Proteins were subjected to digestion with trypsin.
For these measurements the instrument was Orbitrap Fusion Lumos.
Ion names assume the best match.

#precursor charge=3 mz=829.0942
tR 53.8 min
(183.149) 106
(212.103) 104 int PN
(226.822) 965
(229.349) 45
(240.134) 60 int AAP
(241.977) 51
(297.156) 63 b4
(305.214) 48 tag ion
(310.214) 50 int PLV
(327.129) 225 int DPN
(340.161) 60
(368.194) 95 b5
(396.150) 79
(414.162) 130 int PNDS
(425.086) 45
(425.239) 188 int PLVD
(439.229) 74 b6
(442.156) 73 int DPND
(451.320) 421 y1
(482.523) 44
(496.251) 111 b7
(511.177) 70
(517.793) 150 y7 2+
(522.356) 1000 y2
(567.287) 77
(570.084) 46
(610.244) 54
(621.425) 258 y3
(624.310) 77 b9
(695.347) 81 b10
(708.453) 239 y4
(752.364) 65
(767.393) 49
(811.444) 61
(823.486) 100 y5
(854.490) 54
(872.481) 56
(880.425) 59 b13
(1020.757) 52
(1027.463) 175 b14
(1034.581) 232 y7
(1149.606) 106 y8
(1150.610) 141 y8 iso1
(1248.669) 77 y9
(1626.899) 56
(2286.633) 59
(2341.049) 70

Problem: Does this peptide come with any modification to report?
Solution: Yes. Reportable: oxidation on M14 and a TMTpro tag on K25.

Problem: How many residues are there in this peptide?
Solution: 25 residues.

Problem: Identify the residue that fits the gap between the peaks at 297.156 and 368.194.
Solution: The difference is 71.038, which corresponds to alanine (A), residue mass 71.037.

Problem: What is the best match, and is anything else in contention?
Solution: GAAPAAGGAAAGGM[Oxidation]PLVDPNDSVAK[TMTpro]
Match confidence: 98%